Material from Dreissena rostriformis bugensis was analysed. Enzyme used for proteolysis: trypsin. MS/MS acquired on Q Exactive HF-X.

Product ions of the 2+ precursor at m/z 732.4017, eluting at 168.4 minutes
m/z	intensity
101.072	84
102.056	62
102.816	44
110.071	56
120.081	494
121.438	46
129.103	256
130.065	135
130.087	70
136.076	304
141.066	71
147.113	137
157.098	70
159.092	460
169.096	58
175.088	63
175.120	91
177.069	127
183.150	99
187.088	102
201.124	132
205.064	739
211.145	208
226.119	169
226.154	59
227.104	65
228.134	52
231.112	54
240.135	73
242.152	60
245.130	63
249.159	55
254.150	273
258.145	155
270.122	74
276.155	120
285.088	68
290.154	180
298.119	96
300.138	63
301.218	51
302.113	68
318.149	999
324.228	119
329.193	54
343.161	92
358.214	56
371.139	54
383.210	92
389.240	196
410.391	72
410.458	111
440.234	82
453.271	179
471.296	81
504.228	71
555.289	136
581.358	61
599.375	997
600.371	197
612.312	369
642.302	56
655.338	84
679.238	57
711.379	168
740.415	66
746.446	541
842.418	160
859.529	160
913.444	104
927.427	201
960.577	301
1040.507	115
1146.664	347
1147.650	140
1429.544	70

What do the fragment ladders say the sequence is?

The 2+ precursor at m/z 732.4017 corresponds to a neutral mass of 1462.789 Da.

y series, read from the C-terminus, beginning at water plus a proton (19.018):
y1 147.113: +128.095 = K
y2 276.155: +129.042 = E
y3 389.240: +113.085 = L/I
y5 599.375: +210.135 = a gap that may be L/I + P (this step gives no order)
y6 746.446: +147.071 = F
y7 859.529: +113.083 = L/I
y8 960.577: +101.048 = T
y9 1146.664: +186.087 = W
Mass difference, last y ion to MH+: 317.13 = a gap that may be M + W (this step gives no order)

b ladder (N-terminus first), start = proton (1.007):
b2 205.064: +204.057 = a gap that may be G + M(+15.99) (this step gives no order)
b3 318.149: +113.085 = L/I
b4 504.228: +186.079 = W

Partial sequence: [204.057 Da]LWTLF[210.135 Da]LEK. Read L as L or I.

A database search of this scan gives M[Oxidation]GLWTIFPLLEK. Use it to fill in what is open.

M[Oxidation]G accounts for the 204.057 gap (calc. 204.057).
PL accounts for the 210.135 gap (calc. 210.137).
Its calculated mass is 1462.789 Da, and the precursor gives 1462.789.

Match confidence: 0.99
Interpreted peaks:
318.149 → b3
599.375 → y5
205.064 → b2
746.446 → y6
120.081 → Imm-F
159.092 → Imm-W
1146.664 → y9
960.577 → y8
254.150 → b3-CH4SO
129.103 → y1-H2O
211.145 → int. PL
389.240 → y3
290.154 → a3
453.271 → int. PLLE
859.529 → y7
258.145 → y2-H2O
147.113 → y1
177.069 → a2
276.155 → y2
324.228 → int. PLL
183.150 → int. PL-CO
471.296 → int. IFPL
504.228 → b4
141.066 → b2-CH4SO
130.087 → y1-NH3
245.130 → int. FP
300.138 → b3-H2O
102.056 → Imm-E
358.214 → int. IFP